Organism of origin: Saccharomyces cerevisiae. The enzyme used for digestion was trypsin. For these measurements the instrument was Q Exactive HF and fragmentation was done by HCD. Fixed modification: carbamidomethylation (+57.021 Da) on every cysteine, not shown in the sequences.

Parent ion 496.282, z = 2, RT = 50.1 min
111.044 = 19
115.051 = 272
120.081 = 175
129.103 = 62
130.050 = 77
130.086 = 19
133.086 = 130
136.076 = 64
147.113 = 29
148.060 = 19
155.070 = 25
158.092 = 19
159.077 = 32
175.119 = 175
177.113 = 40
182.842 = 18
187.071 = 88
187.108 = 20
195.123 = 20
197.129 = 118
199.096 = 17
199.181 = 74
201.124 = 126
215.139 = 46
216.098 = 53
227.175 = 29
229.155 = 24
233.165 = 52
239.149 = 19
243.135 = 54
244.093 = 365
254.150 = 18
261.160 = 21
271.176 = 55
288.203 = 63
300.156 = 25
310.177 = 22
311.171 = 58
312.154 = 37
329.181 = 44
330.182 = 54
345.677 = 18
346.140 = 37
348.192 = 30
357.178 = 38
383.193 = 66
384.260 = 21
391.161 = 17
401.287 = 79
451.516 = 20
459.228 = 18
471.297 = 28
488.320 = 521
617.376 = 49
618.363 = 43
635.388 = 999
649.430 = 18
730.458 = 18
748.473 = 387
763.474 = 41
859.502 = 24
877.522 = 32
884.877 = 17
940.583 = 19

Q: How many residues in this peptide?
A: Number of residues: 9.

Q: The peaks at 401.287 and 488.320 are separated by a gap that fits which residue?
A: The difference is 87.033, which corresponds to serine (S), residue mass 87.032.

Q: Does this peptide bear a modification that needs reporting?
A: None.

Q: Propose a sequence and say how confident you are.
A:
1. GGELFSLLR (confidence 99%)

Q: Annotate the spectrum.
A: y(5) 635.388, y(4) 488.320, y(6) 748.473, b(3) 244.093, b(2) 115.051, y(1) 175.119, imm(F) 120.081, int. SL 201.124, int. GE 187.071, y(3) 401.287, int. LL-CO 199.181, y(2) 288.203, y(2)-NH3 271.176, int. LFS-H2O 330.182, int. EL 243.135, a(3) 216.098, int. LF-CO 233.165, y(5)-H2O 617.376, int. EL-CO 215.139, a(4) 329.181, y(5)-NH3 618.363, b(4) 357.178, y(7) 877.522, int. GE-CO 159.077, int. LFS 348.192, int. LL 227.175, y(4)-NH3 471.297, int. GEL 300.156, y(7)-H2O 859.502, int. LF 261.160, y(3)-NH3 384.260, y(1)-NH3 158.092, y(6)-H2O 730.458

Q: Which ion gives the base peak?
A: Peak m/z 635.388 -> y(5): the last 5 residues (FSLLR), charge 1+.

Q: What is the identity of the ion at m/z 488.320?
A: Ion: y(4). m/z: 488.320. Corresponds to the last 4 residues (SLLR), charge 1+.

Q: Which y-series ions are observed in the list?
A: y1, y2, y3, y4, y5, y6 and y7.

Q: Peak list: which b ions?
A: b2, b3 and b4.